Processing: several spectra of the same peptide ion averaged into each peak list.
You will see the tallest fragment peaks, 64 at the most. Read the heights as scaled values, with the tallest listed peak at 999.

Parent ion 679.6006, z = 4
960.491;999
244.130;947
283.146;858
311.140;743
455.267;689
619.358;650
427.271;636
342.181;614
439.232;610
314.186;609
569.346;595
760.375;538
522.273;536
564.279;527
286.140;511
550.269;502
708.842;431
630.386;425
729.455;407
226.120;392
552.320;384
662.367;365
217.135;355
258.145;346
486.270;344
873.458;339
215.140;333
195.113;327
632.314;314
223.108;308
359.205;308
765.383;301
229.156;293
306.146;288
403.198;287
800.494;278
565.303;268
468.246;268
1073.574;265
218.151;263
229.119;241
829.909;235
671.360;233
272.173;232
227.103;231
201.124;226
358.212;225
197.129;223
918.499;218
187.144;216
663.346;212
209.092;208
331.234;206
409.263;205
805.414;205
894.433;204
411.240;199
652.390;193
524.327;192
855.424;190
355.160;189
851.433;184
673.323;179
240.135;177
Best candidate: NKELMDNMRNVALEEQAVEAVLAK
ID confidence: 90%
Alternatives: nothing close
Elemental formula: C114H195N33O39S2
Matched intensity: 19%
Cleavages seen: 11 of 23
Taxon: Escherichia coli
Ion assignments: y2-NH3 (201.124), y2 (218.151), b2-NH3 (226.120), y3 (331.234), b3-NH3 (355.160), b4-NH3 (468.246), y6 (630.386), y18³⁺ (662.367), b11²⁺ (673.323), b12²⁺ (708.842), y7 (729.455), b13²⁺ (765.383), y8 (800.494), b14²⁺ (829.909), b15²⁺ (894.433)

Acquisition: Sample source (organism): Escherichia coli. Fragmentation mode: HCD.